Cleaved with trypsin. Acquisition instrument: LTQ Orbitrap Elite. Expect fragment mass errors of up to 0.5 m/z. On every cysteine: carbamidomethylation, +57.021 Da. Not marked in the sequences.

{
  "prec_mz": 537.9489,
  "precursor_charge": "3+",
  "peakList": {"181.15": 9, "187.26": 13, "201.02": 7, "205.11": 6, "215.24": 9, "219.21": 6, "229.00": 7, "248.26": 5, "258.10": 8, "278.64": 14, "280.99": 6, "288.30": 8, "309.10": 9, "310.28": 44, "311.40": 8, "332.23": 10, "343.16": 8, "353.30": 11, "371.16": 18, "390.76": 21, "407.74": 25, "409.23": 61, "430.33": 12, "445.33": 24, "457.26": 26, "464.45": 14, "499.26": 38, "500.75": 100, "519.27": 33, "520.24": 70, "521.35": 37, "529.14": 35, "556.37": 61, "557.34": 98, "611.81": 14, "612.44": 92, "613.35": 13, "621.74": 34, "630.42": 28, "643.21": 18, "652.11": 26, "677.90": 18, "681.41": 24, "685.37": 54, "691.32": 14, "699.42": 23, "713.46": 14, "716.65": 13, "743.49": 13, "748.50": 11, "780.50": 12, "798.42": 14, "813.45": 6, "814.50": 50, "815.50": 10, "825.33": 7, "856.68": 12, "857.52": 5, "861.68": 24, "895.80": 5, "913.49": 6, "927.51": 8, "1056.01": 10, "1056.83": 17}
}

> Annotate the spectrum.
  181.15 y1
  187.26 b2
  205.11 y3++
  258.10 b3
  310.28 y2
  343.16 y5++ or a4
  353.30 b4-H2O
  371.16 b4
  390.76 b8-H2O++
  407.74 y6++
  409.23 y3
  457.26 y7++
  464.45 b9++
  499.26 b5
  500.75 y8++
  529.14 b10++
  556.37 y4
  557.34 y9++
  612.44 b6
  613.35 b6 isotope
  621.74 y10++
  652.11 b12++
  677.90 y11++
  681.41 b7-H2O
  685.37 y5
  699.42 b7
  713.46 y12++
  716.65 b13++
  780.50 b8-H2O
  798.42 b8
  814.50 y6
  815.50 y6 isotope
  913.49 y7
  927.51 b9

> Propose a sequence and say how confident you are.
ADALQLSVEEFVER(+6) (confidence 99%)

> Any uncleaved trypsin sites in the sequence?
Missed cleavages: none.

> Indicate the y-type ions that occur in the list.
y1, y2, y3, y4, y5, y6, y7, y8, y9, y10, y11 and y12.

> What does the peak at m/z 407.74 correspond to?
The signal at m/z 407.74 corresponds to y6++, namely the last 6 residues (EEFVER), charge 2+.